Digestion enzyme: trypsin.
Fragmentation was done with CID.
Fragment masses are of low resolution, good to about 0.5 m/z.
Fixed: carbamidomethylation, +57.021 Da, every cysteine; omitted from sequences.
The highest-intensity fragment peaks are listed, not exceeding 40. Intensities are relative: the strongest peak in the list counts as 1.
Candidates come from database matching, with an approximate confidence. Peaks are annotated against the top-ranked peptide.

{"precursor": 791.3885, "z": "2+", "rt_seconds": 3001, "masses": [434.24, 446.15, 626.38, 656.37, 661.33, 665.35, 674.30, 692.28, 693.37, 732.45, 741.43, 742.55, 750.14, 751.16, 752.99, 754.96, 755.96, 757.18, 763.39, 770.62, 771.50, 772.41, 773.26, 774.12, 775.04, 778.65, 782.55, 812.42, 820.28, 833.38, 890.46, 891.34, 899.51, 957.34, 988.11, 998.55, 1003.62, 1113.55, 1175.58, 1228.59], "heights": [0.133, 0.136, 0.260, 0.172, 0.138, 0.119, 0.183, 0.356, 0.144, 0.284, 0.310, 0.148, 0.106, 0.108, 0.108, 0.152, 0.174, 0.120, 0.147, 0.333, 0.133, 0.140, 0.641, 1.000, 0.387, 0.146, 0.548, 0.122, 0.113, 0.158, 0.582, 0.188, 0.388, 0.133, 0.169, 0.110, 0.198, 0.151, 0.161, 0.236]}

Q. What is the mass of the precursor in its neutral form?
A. Result 1580.762 Da; calc: (m/z − 1.00728) × 2.

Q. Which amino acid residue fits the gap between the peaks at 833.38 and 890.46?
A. With a residue mass of 57.02, glycine (G) matches the gap of 57.08.

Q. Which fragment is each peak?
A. y3 +VCR (434.24), y5 +NI (661.33), y6 +A (732.45), y7 +T (833.38), y8 +G (890.46), y9 +I (1003.62), y11 +GD (1175.58), b7 (692.28), y12-18 (1228.59), b5-18 (446.15), b7-18 or y13^2+ (674.30), parent-18^2+ (782.55), b7 iso1 (693.37), y8 iso1 (891.34)

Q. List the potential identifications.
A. FSTAGDIGTANIVCR (99%)